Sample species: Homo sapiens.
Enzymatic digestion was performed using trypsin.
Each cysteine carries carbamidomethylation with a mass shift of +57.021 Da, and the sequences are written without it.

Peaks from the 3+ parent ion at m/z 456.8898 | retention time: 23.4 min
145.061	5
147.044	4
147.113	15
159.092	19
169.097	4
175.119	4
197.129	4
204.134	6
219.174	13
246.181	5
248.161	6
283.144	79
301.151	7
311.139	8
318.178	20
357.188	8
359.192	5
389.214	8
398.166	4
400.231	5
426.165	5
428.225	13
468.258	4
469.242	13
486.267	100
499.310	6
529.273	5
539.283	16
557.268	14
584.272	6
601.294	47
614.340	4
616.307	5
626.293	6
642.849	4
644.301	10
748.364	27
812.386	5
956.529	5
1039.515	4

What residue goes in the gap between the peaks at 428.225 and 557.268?
It works out to 129.043, which fits glutamate (E) (residue mass 129.043).

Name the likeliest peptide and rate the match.
RAEAESWYQTK, probability 0.99

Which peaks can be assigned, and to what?
147.11 = y1; 159.09 = imm(W); 248.16 = y2; 357.19 = b3; 359.19 = y3-NH3; 400.23 = a4; 428.23 = b4; 529.27 = a5; 539.28 = y4; 557.27 = b5; 616.31 = a6; 626.29 = b6-H2O; 644.30 = b6; 812.39 = y6

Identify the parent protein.
Keratin, type II cytoskeletal 75 (KRT75, O95678), residues 335 to 345 (other genes whose proteins hold it: 3).

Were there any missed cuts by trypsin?
Missed cleavages: 1; C-terminal to R1.

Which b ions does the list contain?
b3, b4, b5 and b6.